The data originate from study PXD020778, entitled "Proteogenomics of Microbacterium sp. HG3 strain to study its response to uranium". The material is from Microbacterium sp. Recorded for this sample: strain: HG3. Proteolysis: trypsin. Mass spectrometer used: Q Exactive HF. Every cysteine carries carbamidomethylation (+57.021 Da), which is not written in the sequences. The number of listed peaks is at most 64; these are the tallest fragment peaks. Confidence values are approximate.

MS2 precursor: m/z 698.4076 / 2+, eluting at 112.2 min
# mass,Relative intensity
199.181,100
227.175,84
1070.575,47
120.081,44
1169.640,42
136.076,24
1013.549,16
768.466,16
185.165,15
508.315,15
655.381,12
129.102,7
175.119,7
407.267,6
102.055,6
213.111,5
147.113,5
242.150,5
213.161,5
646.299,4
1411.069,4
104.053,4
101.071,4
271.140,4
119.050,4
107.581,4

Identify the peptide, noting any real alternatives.
- ILVGGGMLFTFLK, probability 99%

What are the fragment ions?
ion	m/z
immonium M	104.053
immonium F	120.081
y1-H2O+	129.102
y1+	147.113
int LV-CO	185.165
a2+	199.181
int LV	213.161
b2+	227.175
int VGGG	271.140
y3+	407.267
y4+	508.315
y5+	655.381
y6+	768.466
y9+	1013.549
y10+	1070.575
y11+	1169.640

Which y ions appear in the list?
y1, y3, y4, y5, y6, y9, y10 and y11.

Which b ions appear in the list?
b2.